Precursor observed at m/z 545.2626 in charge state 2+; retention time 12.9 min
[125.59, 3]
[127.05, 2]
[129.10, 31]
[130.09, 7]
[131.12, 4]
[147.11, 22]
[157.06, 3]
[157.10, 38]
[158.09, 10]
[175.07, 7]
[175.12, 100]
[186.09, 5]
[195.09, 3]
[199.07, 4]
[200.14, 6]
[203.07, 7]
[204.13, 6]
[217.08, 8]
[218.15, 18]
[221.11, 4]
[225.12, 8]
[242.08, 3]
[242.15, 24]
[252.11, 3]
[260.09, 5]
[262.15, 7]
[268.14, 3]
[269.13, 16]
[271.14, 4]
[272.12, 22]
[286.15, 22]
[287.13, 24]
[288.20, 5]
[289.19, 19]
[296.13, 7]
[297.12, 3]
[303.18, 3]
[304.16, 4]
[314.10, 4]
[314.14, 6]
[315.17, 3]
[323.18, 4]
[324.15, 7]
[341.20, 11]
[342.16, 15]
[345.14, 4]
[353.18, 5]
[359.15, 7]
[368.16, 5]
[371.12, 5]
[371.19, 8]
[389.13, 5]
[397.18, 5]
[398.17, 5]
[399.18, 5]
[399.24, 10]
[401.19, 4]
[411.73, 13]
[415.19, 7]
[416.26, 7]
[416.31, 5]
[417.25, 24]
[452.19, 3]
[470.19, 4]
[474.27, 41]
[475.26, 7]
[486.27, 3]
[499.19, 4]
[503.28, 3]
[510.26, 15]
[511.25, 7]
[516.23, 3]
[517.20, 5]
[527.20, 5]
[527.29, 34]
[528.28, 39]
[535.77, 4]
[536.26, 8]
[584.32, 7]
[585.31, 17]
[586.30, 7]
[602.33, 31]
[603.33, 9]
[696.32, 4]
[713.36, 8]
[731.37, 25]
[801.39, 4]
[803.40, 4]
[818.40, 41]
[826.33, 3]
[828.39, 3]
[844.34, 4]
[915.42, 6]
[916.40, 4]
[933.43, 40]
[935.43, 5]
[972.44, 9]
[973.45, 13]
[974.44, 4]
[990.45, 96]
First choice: VGDSEQGQAAK
Posterior probability: 99%
Explained intensity: 52%
Cleavages seen: 10 of 10
Source protein: Apolipoprotein A-II (apoa2, A0A8P4KSP4)
Protein positions: 62-72
Measured neutral mass: 1088.511 Da
Residues the ladder does not order: none
Fragment annotation: 129.10 (a2); 130.09 (y1-NH3); 147.11 (y1); 157.10 (b2); 158.09 (internal-QG-CO); 175.07 (internal-DS-CO); 186.09 (internal-QG); 199.07 (internal-SE-H2O); 200.14 (y2-H2O); 203.07 (internal-DS); 217.08 (internal-SE); 218.15 (y2); 242.08 (internal-GDS-H2O); 260.09 (internal-GDS); 271.14 (internal-QAA); 272.12 (b3); 289.19 (y3); 314.14 (internal-QGQ); 345.14 (internal-SEQ); 359.15 (b4); 389.13 (internal-GDSE); 399.24 (y4-H2O); 401.19 (y8-NH3^2+); 417.25 (y4); 470.19 (b5-H2O); 474.27 (y5); 536.26 (parent-H2O^2+); 585.31 (y6-NH3); 602.33 (y6); 713.36 (y7-H2O); 731.37 (y7); 818.40 (y8); 915.42 (y9-H2O); 916.40 (y9-NH3); 933.43 (y9); 972.44 (y10-H2O); 990.45 (y10)

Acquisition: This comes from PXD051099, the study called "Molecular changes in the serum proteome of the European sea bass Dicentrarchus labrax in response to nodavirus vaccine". Source species: Dicentrarchus labrax. Recorded for this sample: material: blood serum. For digestion, trypsin was used. Data were collected on Orbitrap Exploris 480.